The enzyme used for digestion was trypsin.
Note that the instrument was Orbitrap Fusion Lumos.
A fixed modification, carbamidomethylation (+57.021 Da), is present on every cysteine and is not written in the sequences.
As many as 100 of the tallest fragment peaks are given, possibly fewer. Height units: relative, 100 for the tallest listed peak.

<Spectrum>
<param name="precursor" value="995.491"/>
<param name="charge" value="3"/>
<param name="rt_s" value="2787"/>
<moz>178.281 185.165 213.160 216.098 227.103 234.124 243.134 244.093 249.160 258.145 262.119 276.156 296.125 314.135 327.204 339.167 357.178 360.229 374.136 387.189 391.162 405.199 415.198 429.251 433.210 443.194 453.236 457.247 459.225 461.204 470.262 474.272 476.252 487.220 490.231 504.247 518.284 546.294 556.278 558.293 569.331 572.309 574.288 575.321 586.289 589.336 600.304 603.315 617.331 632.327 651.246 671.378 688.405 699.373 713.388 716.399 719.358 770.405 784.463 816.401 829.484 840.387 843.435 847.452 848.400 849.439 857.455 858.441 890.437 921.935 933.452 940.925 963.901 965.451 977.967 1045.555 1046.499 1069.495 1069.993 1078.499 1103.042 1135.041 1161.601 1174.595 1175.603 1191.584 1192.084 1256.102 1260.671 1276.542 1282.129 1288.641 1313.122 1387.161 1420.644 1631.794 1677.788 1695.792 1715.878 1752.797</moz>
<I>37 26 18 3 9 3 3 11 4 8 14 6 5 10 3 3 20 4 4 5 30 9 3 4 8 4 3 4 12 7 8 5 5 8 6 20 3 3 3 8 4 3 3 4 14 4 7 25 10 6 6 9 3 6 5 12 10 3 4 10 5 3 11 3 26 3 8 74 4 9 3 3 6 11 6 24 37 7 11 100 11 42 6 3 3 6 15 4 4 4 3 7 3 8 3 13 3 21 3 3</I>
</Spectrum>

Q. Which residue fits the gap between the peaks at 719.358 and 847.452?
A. That is a gap of 128.094, so it matches lysine (K) (residue mass 128.095).

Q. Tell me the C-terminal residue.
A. K, lysine.

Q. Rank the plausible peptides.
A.
1) LVFNEILPESFPYM(ox)NEPTKSNIEEK (0.99)

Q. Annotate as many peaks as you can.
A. 1078.499: y18²⁺, 1135.041: y19²⁺, 1046.499: y18-CH4SO²⁺, 391.162: int FNE, 185.165: a2, 848.400: y14²⁺, 603.315: b5, 1045.555: y9, 1695.792: y14, 504.247: int FNEI, 357.178: int NEI, 213.160: b2, 1192.084: y20²⁺ iso1, 262.119: int FN, 586.289: b5-NH3, 1631.794: y14-CH4SO, 716.399: b6, 1103.042: y19-CH4SO²⁺, 1069.993: y18-NH3²⁺, 244.093: int NE, 965.451: y16²⁺, 719.358: y6, 314.135: int PES, 816.401: y14-CH4SO²⁺, 921.935: y15²⁺, 227.103: int PE, 405.199: y3, 470.262: int NEIL, 258.145: y2-H2O, 461.204: int PESF, 1069.495: y18-H2O²⁺, 1288.641: y11, 699.373: b6-NH3, 276.156: y2, 490.231: int VFNE, 1191.584: y20²⁺, 632.327: y5, 651.246: int PYM(ox)NE, 387.189: y3-H2O, 296.125: int PES-H2O, 474.272: b4, 829.484: b7, 575.321: a5, 360.229: b3, 1256.102: y21²⁺, 457.247: b4-NH3, 1313.122: y22²⁺, 339.167: int NEI-H2O, 243.134: int EI, 933.452: y16-CH4SO²⁺, 1175.603: y10 iso1, 234.124: int FN-CO, 518.284: y4, 688.405: a6, 1174.595: y10, 847.452: y7, 1677.788: y14-H2O, 1282.129: b22-NH3²⁺, 327.204: int PTK, 216.098: int NE-CO

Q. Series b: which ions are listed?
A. b2, b3, b4, b5, b6 and b7.